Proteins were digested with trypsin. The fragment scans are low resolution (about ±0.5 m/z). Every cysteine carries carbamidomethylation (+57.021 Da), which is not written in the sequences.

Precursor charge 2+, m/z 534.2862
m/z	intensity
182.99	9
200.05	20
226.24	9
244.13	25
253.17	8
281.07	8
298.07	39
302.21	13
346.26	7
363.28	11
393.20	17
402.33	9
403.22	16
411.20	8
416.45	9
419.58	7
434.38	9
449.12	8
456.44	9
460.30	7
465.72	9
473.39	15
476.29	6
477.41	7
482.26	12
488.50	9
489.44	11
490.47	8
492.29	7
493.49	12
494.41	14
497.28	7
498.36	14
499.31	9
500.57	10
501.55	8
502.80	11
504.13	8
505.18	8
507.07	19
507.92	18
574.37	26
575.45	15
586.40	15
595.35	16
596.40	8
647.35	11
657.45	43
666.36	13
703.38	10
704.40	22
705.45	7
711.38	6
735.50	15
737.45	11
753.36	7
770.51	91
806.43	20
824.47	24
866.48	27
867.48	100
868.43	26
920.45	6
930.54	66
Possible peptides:
1) HCLAIASAPK (confidence 0.99)
PTMs: only the fixed ones
Chemical formula: C46H78N14O13S
Theoretical neutral mass: 1066.5593 Da
Backbone bonds with an ion: 8 of 9
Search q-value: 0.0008
Residues whose order the peaks leave open: P9-K10
Explained peaks: 226.24 is y2-H2O; 244.13 is y2; 281.07 is b2-NH3; 298.07 is b2; 393.20 is b3-H2O; 402.33 is y4; 411.20 is b3; 473.39 is y5; 482.26 is b4; 586.40 is y6; 595.35 is b5; 596.40 is b5 iso1; 657.45 is y7; 666.36 is b6; 735.50 is b7-H2O; 753.36 is b7; 770.51 is y8; 806.43 is b8-H2O; 824.47 is b8; 930.54 is y9